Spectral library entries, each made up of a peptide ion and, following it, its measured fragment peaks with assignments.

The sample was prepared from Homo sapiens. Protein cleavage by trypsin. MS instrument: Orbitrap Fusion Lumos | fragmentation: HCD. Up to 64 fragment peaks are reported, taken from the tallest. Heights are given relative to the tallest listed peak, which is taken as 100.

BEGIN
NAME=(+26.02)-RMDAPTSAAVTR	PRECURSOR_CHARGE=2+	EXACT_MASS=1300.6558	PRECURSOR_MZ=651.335
m/z (Th)	RelativeIntensity %	Ion
110.07	24
112.09	8	immonium R-NH3
120.08	22
129.07	7
129.10	100
130.09	23
136.08	23
141.10	14
147.11	38
158.09	10	y1-NH3
175.12	47	y1
183.13	12	b1
200.14	8
201.12	7
207.11	9
235.11	12
258.14	10
259.14	11	y2-NH3
261.16	10
262.15	22
273.16	8
275.21	8
294.19	7
301.15	7
304.16	11
401.18	14
405.21	14
412.16	18	b3-NH3
419.70	7	b8-H2O^2
429.19	56	b3
513.28	12
516.77	23
595.37	9
618.32	7
621.81	21
629.32	14
633.33	48
634.33	14
642.36	23
642.83	36	parent-NH3^2
705.40	7	y7
731.40	7
732.41	9
802.44	41	y8
813.37	9
856.40	8	b8
868.47	7
873.48	62	y9
887.50	10
888.50	17
898.46	7
900.60	8
913.48	17
926.45	11
927.43	17	b9
969.51	11
988.51	13	y10
998.55	16
1025.56	9
1026.54	25
1027.53	15
1119.55	19	y11
1127.56	8	b11
1156.55	7
END
Chance of being right: 90%